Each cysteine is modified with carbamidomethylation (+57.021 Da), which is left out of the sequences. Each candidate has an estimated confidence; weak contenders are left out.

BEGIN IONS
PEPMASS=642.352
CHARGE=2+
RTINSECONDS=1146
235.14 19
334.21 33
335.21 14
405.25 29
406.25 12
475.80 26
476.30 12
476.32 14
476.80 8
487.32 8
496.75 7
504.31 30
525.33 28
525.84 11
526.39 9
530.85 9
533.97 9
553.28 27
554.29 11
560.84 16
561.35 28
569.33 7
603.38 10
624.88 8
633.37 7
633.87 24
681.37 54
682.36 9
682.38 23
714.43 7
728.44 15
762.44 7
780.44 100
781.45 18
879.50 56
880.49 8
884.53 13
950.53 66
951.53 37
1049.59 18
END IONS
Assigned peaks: y7 780.44, y9 950.53, y8 879.50, y6 681.37, y9 isotope 951.53, b3 334.21, b5 504.31, b4 405.25, y10++ 525.33, y5 553.28, y9++ 475.80, b2 235.14, y7 isotope 781.45, y10 1049.59, y11++ 560.84, a5 476.32, y5 isotope 554.29, b6 603.38, y6 isotope 682.36, b5-NH3 487.32, y8 isotope 880.49, precursor-H2O++ 633.37, y7-H2O 762.44, b7-NH3 714.43
Shortlist:
1. YAVAVVKKDSGF, 99%
Chemical formula: C60H94N14O17 | Share of listed intensity explained: 75% | Cleavages seen: 7 of 11 | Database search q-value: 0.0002 | Protein match: Serotransferrin (TF, P02787) | Residues: 115-126 | Measured neutral mass: 1282.689 Da

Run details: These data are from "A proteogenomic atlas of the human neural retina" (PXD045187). The biological source of the sample is Homo sapiens. Proteogenomic atlas of the healthy human neural retina, combining long-read RNA sequencing, whole-genome sequencing and shotgun proteomics to find novel transcript and protein isoforms. Neural retina from three donors without visual impairment was digested with several proteases to maximise coverage and searched against a custom database of predicted novel open reading frames. The sample: material: neural retina; clinical group: healthy (no visual impairment). The protein sample was treated with chymotrypsin for digestion. The spectra were recorded on timsTOF Pro 2. Expect fragment mass errors of up to 0.5 m/z.